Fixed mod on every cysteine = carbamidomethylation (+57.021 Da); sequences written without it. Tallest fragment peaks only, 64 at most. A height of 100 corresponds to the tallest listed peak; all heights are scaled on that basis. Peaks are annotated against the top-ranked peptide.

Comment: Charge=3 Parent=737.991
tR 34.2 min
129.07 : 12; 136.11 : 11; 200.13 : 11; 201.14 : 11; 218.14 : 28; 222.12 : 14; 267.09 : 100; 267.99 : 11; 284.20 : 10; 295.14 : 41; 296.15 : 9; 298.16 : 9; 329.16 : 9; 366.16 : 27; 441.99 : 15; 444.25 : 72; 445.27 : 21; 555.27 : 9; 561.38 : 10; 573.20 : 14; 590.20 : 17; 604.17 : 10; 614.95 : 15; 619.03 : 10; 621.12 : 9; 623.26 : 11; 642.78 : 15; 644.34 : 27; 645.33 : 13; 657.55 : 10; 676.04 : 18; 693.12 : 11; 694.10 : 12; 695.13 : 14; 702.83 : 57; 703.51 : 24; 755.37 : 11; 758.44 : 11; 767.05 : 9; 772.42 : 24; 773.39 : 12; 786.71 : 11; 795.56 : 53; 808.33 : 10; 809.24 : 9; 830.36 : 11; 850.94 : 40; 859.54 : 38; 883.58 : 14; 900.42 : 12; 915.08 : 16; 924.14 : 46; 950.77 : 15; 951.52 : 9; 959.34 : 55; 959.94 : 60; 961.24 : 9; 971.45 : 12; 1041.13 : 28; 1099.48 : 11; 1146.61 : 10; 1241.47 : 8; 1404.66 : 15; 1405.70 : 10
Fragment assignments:
- y(1)-H2O, 129.07
- imm Y, 136.11
- y(2)-H2O, 200.13
- y(2)-NH3, 201.14
- y(2), 218.14
- a(2), 267.09
- b(2), 295.14
- y(3)-H2O, 329.16
- b(3), 366.16
- y(4), 444.25
- y(4) isotope, 445.27
- y(5)-H2O, 555.27
- y(5), 573.20
- y(12)++, 619.03
- b(12)++, 621.12
- b(5), 623.26
- y(6), 644.34
- y(6) isotope, 645.33
- y(14)++, 702.83
- y(7)-NH3, 755.37
- y(15)++, 767.05
- y(7), 772.42
- y(7) isotope, 773.39
- y(16)++, 795.56
- b(7), 808.33
- y(17)++, 859.54
- y(8), 900.42
- y(18)-H2O++, 915.08
- y(18)++, 924.14
- y(19)++, 959.34
- y(9), 971.45
- y(20)++, 1041.13
- y(11), 1099.48
- b(12), 1241.47
- y(14), 1404.66
- y(14) isotope, 1405.70
Possible peptides:
  MYAEQGQPADGAAQQAEPEAK with a sodium ion in place of a proton (+21.982 Da); the site is not settled 90%
Observed mass: 2210.951 Da

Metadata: The digestion used trypsin. Fragmentation: HCD; instrument: Orbitrap Fusion. The fragment scans are low resolution (about ±0.5 m/z).